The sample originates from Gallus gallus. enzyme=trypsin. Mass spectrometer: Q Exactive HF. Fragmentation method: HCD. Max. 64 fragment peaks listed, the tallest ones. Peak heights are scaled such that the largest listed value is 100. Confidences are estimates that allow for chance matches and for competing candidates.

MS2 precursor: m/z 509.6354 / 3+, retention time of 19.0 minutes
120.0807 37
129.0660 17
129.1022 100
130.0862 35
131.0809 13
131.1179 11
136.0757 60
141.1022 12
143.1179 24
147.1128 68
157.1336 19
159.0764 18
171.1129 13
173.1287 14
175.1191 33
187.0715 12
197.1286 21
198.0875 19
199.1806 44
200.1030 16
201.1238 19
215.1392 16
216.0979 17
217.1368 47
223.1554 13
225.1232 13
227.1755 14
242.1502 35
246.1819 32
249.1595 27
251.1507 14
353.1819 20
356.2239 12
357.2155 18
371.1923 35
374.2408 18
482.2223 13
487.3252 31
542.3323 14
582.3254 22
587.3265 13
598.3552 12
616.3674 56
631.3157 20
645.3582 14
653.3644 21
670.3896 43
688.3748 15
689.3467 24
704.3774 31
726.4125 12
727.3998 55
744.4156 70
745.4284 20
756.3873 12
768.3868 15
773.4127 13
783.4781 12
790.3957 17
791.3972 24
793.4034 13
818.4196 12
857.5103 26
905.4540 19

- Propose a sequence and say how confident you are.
  KKVDAQLQELQVK (0.99)

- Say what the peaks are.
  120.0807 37 none
129.0660 17 none
129.1022 100 b2++
130.0862 35 y1-NH3
131.0809 13 none
131.1179 11 none
136.0757 60 none
141.1022 12 none
143.1179 24 none
147.1128 68 y1
157.1336 19 none
159.0764 18 none
171.1129 13 none
173.1287 14 none
175.1191 33 none
187.0715 12 none
197.1286 21 none
198.0875 19 none
199.1806 44 none
200.1030 16 none
201.1238 19 none
215.1392 16 none
216.0979 17 none
217.1368 47 none
223.1554 13 none
225.1232 13 none
227.1755 14 none
242.1502 35 none
246.1819 32 y2
249.1595 27 none
251.1507 14 none
353.1819 20 int. LQE-H2O
356.2239 12 none
357.2155 18 y3-NH3
371.1923 35 int. LQE
374.2408 18 y3
482.2223 13 none
487.3252 31 y4
542.3323 14 b5
582.3254 22 none
587.3265 13 none
598.3552 12 y5-H2O
616.3674 56 y5
631.3157 20 none
645.3582 14 none
653.3644 21 b6-NH3
670.3896 43 b6
688.3748 15 none
689.3467 24 none
704.3774 31 none
726.4125 12 y6-H2O
727.3998 55 y6-NH3
744.4156 70 none
745.4284 20 none
756.3873 12 none
768.3868 15 none
773.4127 13 none
783.4781 12 b7
790.3957 17 none
791.3972 24 none
793.4034 13 none
818.4196 12 none
857.5103 26 y7
905.4540 19 none